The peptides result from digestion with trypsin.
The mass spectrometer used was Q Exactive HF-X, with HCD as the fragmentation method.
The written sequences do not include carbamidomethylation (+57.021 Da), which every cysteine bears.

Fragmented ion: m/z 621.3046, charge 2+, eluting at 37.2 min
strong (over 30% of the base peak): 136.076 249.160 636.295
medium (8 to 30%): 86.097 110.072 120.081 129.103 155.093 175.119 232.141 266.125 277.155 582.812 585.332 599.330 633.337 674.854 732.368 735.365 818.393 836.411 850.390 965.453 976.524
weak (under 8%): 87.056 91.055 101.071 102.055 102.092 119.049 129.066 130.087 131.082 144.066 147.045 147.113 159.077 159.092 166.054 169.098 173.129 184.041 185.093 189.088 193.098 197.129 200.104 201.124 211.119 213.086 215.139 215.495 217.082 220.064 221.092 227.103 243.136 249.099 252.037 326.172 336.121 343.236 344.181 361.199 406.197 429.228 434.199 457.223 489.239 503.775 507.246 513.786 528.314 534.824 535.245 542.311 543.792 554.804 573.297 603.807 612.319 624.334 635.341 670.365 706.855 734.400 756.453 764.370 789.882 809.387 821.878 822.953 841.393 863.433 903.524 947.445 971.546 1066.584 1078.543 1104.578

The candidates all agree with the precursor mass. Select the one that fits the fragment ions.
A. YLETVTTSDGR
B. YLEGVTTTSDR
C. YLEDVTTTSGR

A, which is YLETVTTSDGR. Looking at matched b and y ions, we get 12 for A, 7 for B and 8 for C.

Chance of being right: 99%
Ion assignments:
86.097	Imm-L/I
102.055	Imm-E
136.076	Imm-Y
173.129	TV-CO internal
175.119	y1
189.088	TS internal
201.124	TV internal
215.139	LE-CO internal
232.141	y2
243.136	LE internal
249.160	a2
277.155	b2
326.172	LET-H2O internal
344.181	LET internal
406.197	b3
434.199	y4
489.239	b4-H2O
507.246	b4
535.245	y5
636.295	y6
735.365	y7
818.393	y8-H2O
836.411	y8
947.445	y9-H2O
965.453	y9
1078.543	y10